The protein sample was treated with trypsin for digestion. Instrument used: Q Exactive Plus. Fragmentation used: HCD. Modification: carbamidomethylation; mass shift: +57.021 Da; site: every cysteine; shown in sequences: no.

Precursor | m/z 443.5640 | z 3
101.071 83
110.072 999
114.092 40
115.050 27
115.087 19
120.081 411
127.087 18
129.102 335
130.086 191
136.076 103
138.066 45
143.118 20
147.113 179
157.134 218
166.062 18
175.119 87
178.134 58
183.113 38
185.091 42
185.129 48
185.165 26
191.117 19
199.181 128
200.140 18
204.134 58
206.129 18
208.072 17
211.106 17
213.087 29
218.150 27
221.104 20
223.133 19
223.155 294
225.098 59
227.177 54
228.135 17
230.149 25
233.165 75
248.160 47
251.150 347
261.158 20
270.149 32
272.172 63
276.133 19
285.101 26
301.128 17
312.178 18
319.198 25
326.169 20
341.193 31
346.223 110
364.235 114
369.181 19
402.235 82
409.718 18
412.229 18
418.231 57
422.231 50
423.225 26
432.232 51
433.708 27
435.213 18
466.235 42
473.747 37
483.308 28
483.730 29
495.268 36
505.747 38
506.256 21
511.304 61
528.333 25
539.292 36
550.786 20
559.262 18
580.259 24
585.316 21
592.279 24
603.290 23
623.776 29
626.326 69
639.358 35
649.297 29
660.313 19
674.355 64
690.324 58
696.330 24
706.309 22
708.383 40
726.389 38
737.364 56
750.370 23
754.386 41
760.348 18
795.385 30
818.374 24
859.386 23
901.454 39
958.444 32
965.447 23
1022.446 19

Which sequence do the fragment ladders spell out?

Neutral mass 1327.670 Da (precursor m/z 443.5640, 3+).

y series, read from the C-terminus, beginning at water plus a proton (19.018):
y1 147.113: +128.095 = K
y2 248.160: +101.047 = T
y3 319.198: +71.038 = A
y4 466.235: +147.037 = M(+15.99)
y5 603.290: +137.055 = H
y6 690.324: +87.034 = S
y7 818.374: +128.050 = Q
y8 965.447: +147.073 = F
Step from the last y ion to MH+: 363.23 = a gap, left open

For the b series, read from the N-terminus and start from a proton (1.007):
b2 251.150: +250.143 = possibly H + L/I (order not shown)
b3 364.235: +113.085 = L/I
b4 511.304: +147.069 = F
b5 639.358: +128.054 = Q
b6 726.389: +87.031 = S

Combined: [gap 250.143]LFQSHM(ox)ATK. These steps give only the mass of each gap. Each L may be isoleucine.

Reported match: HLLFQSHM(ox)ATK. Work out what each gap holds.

HL weighs 250.143, for the gap of 250.143.
Total: 1327.671 Da calculated, 1327.670 Da from the precursor.

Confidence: 0.99
Fragment annotation:
101.07 imm Q
110.07 imm H
120.08 imm F
129.10 y1-H2O
130.09 y1-NH3
147.11 y1
199.18 internal LL-CO
223.16 a2
225.10 internal SH
227.18 internal LL
230.15 y2-H2O
233.17 internal LF-CO
248.16 y2
251.15 b2
261.16 internal LF
276.13 internal FQ
285.10 internal HM(ox)
319.20 y3
346.22 b3-H2O
364.24 b3
402.24 y4-CH4SO
422.23 p-CH4SO+++
423.23 b7-H2O++
432.23 b7++
466.24 y4
483.31 a4
505.75 b8++
511.30 b4
539.29 y5-CH4SO
603.29 y5
626.33 y6-CH4SO
639.36 b5
690.32 y6
708.38 b6-H2O
726.39 b6
754.39 y7-CH4SO
818.37 y7
901.45 y8-CH4SO
965.45 y8